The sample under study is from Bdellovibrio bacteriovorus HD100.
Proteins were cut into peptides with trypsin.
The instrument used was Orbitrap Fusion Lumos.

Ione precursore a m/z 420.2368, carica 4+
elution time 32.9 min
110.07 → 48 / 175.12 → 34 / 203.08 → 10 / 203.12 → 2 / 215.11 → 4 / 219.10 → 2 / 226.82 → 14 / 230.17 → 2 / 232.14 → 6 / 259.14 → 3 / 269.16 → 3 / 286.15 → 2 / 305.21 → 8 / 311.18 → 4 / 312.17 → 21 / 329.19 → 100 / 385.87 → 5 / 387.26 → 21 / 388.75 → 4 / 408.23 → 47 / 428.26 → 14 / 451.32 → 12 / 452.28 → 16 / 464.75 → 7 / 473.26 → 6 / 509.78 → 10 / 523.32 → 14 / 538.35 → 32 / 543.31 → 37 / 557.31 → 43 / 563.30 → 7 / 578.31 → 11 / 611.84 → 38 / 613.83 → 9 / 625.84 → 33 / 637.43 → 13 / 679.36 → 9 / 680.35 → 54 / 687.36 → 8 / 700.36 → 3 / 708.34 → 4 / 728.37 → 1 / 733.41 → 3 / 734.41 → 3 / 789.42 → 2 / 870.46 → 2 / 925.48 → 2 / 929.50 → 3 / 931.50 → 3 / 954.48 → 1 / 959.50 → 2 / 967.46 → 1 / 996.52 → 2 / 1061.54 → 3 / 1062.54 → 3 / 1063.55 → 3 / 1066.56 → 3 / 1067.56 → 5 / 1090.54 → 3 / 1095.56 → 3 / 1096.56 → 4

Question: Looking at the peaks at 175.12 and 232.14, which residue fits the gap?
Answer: Observed 57.02, residue mass 57.02, matched to glycine (G).

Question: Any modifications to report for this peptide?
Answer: Yes. The peptide carries the following: a TMTpro tag on the N-terminus.

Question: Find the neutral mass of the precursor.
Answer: 1676.918 Da; that is (m/z − 1.00728) times 4.

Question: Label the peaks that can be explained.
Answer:
* 110.07 = imm. H
* 175.12 = y1
* 215.11 = y2-17
* 232.14 = y2
* 286.15 = internal-ER
* 305.21 = tag ion
* 311.18 = y3-18
* 312.17 = y3-17
* 329.19 = y3
* 385.87 = y10^3+
* 428.26 = y4
* 452.28 = b1
* 464.75 = b5-17^2+
* 473.26 = b5^2+
* 509.78 = y9^2+
* 523.32 = b2
* 557.31 = b7^2+
* 578.31 = y10^2+
* 613.83 = y11^2+
* 625.84 = b8^2+
* 733.41 = y7
* 789.42 = b4

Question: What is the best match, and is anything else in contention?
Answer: {"[TMTpro]-FAHERPAHVPGR": "high, 99%"}

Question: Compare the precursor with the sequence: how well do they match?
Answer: Referenced to the computed m/z of 420.2369, the error is -0.2 ppm.